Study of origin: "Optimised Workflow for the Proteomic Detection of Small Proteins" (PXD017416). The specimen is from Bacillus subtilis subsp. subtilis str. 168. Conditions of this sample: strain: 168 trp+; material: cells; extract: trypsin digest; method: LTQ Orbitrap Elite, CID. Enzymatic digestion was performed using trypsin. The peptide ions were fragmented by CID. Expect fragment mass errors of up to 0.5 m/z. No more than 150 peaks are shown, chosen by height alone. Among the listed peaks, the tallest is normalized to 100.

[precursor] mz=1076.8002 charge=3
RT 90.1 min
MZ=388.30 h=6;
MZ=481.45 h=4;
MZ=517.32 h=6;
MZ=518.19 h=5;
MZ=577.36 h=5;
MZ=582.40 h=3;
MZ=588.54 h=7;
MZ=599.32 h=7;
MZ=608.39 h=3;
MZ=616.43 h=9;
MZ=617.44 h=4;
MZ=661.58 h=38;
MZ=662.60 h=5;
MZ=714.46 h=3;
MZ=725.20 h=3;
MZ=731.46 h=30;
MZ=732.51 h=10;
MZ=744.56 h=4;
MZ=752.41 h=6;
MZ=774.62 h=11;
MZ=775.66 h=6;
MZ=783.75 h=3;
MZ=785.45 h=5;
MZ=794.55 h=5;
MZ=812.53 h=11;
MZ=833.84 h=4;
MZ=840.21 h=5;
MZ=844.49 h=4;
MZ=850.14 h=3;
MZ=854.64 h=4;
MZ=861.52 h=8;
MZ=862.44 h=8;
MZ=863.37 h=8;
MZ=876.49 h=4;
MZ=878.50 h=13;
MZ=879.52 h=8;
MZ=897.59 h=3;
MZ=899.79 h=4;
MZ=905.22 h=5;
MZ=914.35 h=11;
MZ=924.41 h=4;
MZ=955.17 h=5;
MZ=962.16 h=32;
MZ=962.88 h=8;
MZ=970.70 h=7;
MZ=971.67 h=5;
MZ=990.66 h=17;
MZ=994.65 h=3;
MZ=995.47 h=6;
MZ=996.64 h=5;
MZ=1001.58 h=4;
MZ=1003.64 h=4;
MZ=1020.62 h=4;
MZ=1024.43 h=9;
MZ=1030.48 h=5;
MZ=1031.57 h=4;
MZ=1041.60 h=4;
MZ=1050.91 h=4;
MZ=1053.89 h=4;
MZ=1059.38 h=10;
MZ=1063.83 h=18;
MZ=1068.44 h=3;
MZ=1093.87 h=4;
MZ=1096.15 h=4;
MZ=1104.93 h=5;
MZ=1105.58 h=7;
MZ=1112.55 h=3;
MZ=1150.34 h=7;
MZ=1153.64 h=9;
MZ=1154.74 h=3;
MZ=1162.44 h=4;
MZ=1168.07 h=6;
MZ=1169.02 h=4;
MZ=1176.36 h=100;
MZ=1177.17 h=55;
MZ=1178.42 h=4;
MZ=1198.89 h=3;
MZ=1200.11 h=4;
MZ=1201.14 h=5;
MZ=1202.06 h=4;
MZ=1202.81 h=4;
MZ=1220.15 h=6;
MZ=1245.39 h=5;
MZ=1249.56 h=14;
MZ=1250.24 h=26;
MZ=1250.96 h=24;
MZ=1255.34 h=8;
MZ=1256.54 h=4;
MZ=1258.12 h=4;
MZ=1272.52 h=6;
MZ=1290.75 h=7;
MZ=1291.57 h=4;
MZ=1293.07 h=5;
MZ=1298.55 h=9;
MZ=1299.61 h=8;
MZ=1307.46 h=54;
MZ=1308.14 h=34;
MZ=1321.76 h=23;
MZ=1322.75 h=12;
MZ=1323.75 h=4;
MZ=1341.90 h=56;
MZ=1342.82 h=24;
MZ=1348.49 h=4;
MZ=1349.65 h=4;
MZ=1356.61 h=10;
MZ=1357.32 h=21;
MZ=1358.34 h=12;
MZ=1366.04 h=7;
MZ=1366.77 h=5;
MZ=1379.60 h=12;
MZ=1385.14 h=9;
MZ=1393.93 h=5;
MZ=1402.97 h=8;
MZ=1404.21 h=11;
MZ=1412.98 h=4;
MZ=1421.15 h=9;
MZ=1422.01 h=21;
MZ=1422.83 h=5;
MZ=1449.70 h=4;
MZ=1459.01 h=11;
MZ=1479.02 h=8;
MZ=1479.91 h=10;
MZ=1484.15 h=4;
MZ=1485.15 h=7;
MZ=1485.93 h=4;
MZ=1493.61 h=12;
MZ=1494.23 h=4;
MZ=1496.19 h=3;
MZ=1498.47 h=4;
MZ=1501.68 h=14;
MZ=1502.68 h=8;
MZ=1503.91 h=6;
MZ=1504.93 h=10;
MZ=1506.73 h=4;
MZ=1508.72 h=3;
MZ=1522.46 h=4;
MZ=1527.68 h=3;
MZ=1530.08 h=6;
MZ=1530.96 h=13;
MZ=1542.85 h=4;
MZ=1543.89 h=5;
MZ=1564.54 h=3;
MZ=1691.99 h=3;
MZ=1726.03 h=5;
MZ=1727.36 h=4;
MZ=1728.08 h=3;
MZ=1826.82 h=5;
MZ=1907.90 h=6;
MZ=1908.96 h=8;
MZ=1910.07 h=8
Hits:
1) [Carbamidomethyl]-LGC[Carbamidomethyl]EVDFPEGQIC[Carbamidomethyl]C[Carbamidomethyl]GQPAYNSGYVHDAK | 35%
Measured neutral mass: 3227.379 Da
Annotated peaks: 876.49 y8; 990.66 y9; 1153.64 y10; 1321.76 y12; 661.58 y12^2; 1449.70 y13; 1826.82 y16; 914.35 y16^2; 970.70 y17^2; 1176.36 y21^2; 1307.46 y23^2; 1356.61 y24^2; 1421.15 y25^2; 388.30 b3; 517.32 b4; 616.43 b5; 731.46 b6; 878.50 b7; 1907.90 b16; 617.44 b5 iso1; 879.52 b7 iso1; 1154.74 y10 iso1; 1322.75 y12 iso1